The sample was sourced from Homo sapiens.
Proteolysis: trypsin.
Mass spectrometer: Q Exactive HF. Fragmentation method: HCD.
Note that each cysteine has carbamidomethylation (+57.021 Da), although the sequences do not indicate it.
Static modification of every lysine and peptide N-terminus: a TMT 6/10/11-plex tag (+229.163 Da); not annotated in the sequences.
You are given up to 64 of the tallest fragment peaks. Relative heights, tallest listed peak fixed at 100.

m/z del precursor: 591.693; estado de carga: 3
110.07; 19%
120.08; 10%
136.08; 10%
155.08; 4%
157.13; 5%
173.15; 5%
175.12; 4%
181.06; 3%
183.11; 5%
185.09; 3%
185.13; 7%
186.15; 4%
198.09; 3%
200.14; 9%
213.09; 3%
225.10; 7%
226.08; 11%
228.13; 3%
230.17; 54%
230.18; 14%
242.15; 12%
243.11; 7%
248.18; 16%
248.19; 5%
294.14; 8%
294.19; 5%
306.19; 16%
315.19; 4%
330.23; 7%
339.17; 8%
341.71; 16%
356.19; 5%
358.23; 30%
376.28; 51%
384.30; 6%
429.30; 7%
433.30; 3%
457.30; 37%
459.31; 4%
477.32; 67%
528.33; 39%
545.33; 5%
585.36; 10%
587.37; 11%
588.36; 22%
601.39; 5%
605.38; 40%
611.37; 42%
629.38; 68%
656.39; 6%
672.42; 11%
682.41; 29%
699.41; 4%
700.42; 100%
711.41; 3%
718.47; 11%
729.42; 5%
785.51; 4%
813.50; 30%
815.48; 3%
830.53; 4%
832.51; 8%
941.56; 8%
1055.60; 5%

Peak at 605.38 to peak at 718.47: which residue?
The spacing of 113.09 matches leucine or isoleucine (L/I), whose residue mass is 113.08.

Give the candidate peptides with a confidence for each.
QVATALQNLQTK (99%)

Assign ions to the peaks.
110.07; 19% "none"
120.08; 10% "none"
136.08; 10% "none"
155.08; 4% "none"
157.13; 5% "int. AL-CO"
173.15; 5% "none"
175.12; 4% "none"
181.06; 3% "none"
183.11; 5% "none"
185.09; 3% "none"
185.13; 7% "int. AL"
186.15; 4% "none"
198.09; 3% "none"
200.14; 9% "int. NL-CO"
213.09; 3% "none"
225.10; 7% "none"
226.08; 11% "none"
228.13; 3% "int. NL"
230.17; 54% "intact tag"
230.18; 14% "none"
242.15; 12% "int. LQ"
243.11; 7% "int. QN"
248.18; 16% "none"
248.19; 5% "none"
294.14; 8% "none"
294.19; 5% "y3-H2O^2"
306.19; 16% "none"
315.19; 4% "none"
330.23; 7% "a1"
339.17; 8% "none"
341.71; 16% "none"
356.19; 5% "int. LQN"
358.23; 30% "b1"
376.28; 51% "y1"
384.30; 6% "none"
429.30; 7% "a2"
433.30; 3% "none"
457.30; 37% "b2"
459.31; 4% "y2-H2O"
477.32; 67% "y2"
528.33; 39% "b3"
545.33; 5% "none"
585.36; 10% "none"
587.37; 11% "y3-H2O"
588.36; 22% "y3-NH3"
601.39; 5% "a4"
605.38; 40% "y3"
611.37; 42% "b4-H2O"
629.38; 68% "b4"
656.39; 6% "none"
672.42; 11% "a5"
682.41; 29% "b5-H2O"
699.41; 4% "y11-H2O^2"
700.42; 100% "b5"
711.41; 3% "none"
718.47; 11% "y4"
729.42; 5% "none"
785.51; 4% "a6"
813.50; 30% "b6"
815.48; 3% "y5-NH3"
830.53; 4% "none"
832.51; 8% "y5"
941.56; 8% "b7"
1055.60; 5% "b8"

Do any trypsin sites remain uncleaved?
Zero.

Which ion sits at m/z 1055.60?
m/z 1055.60, ion b8, the first 8 residues (QVATALQN), charge 1+.